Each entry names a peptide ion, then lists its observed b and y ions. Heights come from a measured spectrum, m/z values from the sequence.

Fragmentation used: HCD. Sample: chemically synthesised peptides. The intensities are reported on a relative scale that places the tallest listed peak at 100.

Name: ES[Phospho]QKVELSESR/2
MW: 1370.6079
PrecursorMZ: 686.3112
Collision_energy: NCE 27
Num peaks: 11
175.119 5 y1
262.151 44 y2
391.194 8 y3
474.261 13 y8++
478.226 31 y4
538.291 11 y9++
591.310 36 y5
621.790 4 y10++
720.352 100 y6
819.421 90 y7
947.516 23 y8

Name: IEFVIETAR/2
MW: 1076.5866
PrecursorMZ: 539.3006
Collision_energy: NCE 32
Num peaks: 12
175.119 4 y1
243.134 55 b2
246.156 2 y2
295.169 1 y5++
347.204 9 y3
390.202 18 b3
476.246 21 y4
489.271 4 b4
589.330 60 y5
688.399 36 y6
835.467 100 y7
964.510 23 y8

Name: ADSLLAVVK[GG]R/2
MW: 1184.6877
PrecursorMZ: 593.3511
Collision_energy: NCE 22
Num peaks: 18
175.119 10 y1
187.071 3 b2
274.103 11 b3
387.187 21 b4
400.261 4 y6++
417.257 15 y2
456.803 4 y7++
516.325 41 y3
557.833 2 y9++
571.309 20 b6
615.394 51 y4
670.377 16 b7
686.431 100 y5
769.445 7 b8
799.515 50 y6
912.599 3 y7
999.631 3 y8
1011.583 6 b9

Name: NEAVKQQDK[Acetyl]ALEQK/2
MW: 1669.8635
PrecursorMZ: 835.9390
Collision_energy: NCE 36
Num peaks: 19
147.113 17 y1
244.093 100 b2
275.171 24 y2
315.130 99 b3
404.214 10 y3
414.198 15 b4
517.298 17 y4
542.275 4 b9++
588.335 15 y5
629.344 8 y10++
670.352 21 b6
678.878 5 y11++
758.441 17 y6
873.468 11 y7
913.437 12 b8
1001.526 11 y8
1129.585 12 y9
1257.680 24 y10
1356.748 4 y11